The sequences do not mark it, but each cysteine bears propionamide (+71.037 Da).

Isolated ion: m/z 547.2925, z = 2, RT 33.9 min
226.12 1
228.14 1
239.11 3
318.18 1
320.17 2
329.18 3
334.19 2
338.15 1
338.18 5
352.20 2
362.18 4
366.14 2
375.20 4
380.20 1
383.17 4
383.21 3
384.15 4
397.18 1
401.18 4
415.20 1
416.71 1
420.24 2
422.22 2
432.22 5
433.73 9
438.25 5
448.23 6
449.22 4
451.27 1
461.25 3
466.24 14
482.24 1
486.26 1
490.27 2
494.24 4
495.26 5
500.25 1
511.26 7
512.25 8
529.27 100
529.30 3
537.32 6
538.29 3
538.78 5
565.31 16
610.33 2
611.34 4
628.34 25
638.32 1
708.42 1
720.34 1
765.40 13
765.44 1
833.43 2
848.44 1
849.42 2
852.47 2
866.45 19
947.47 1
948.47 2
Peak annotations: b2 = 228.14; int. TH = 239.11; y3 = 318.18; int. THV-H2O = 320.17; b3 = 329.18; int. HVP = 334.19; int. THV = 338.18; int. ITH = 352.20; y4 = 375.20; b8-NH3++ = 380.20; int. PGGGN = 383.17; y8++ = 383.21; y5-NH3 = 415.20; y5 = 432.22; y9++ = 433.73; a4 = 438.25; b4-H2O = 448.23; int. ITHV = 451.27; b4 = 466.24; y10++ = 490.27; y6-NH3 = 512.25; y6 = 529.27; a5 = 537.32; precursor-H2O++ = 538.29; precursor-NH3++ = 538.78; b5 = 565.31; y7 = 628.34; y8 = 765.40; b9 = 833.43; y9-H2O = 848.44; y9-NH3 = 849.42; y9 = 866.45; b10 = 947.47
Candidate: NITHVPGGGNK (very strong)
Mods: none
Precursor mass error: +2.6 ppm
Backbone bonds with an ion: 10 of 10
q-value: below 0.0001
Taxon: Homo sapiens
Precursor neutral mass: 1092.570 Da
Peptide ends: one end was not made by the enzyme
Order not fixed by the main ion series: none

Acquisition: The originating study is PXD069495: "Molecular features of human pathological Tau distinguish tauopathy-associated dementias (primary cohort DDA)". Material from Homo sapiens was analysed. Experimental condition: material: cerebral cortex; clinical group: Alzheimer disease; extract: sarkosyl-insoluble fraction. The enzyme used for digestion was trypsin. Instrument: timsTOF Pro.